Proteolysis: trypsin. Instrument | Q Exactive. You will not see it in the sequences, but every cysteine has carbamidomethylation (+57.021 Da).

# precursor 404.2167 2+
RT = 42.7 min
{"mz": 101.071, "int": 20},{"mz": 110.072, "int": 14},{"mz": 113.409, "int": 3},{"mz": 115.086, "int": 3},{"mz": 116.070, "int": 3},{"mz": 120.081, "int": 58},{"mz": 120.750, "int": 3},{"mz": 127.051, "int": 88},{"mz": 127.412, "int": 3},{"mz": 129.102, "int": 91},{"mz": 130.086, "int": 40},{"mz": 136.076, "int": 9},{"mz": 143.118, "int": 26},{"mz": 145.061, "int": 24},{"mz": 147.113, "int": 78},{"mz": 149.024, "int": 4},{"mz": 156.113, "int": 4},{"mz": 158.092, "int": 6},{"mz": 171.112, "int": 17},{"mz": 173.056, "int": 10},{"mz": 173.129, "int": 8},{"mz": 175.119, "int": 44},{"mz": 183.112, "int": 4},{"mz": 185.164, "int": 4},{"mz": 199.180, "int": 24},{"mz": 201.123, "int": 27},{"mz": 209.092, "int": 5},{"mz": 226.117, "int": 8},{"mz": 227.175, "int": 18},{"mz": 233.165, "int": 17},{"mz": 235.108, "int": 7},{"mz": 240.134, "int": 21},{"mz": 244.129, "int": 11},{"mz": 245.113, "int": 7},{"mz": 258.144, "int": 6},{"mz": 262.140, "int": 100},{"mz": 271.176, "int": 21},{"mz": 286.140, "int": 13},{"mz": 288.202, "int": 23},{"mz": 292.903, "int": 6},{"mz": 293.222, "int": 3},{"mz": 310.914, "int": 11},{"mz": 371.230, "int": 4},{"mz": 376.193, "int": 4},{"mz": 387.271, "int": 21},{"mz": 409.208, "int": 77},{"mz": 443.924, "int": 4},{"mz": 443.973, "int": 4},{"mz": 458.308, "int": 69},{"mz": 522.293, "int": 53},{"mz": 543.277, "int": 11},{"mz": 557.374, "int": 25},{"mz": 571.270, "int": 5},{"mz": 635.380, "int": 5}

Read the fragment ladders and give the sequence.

Precursor record: m/z 404.2167 | charge 2+ | neutral mass 806.419 Da.

y ladder as read from the C-terminus, with water plus a proton (19.018) as the base:
y1 147.113: +128.095 = K
y2 262.140: +115.027 = D
y3 409.208: +147.068 = F
y4 522.293: +113.085 = L/I
y5 635.380: +113.087 = L/I
Remaining mass between the last y ion and MH+: 172.05 = a gap that could be D + G

b-ion ladder, read starting at the N-terminus, from a single proton (1.007):
b2 173.056: +172.049 = a gap that could be D + G
b3 286.140: +113.084 = L/I

What the steps support is {172.049}LLFDK; they leave the rest open. I and L are not distinguished.

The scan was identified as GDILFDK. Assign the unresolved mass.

- GD: calculated 172.048, observed 172.049
The whole peptide comes to 806.417 Da, against 806.419 measured.

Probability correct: 99%
Interpreted peaks: [(120.081, "imm(F)"), (129.102, "y1-H2O"), (130.086, "y1-NH3"), (145.061, "a2"), (147.113, "y1"), (173.056, "b2"), (199.180, "int. IL-CO"), (227.175, "int. IL"), (244.129, "y2-H2O"), (245.113, "y2-NH3"), (258.144, "a3"), (262.140, "y2"), (286.140, "b3"), (409.208, "y3"), (522.293, "y4"), (635.380, "y5")]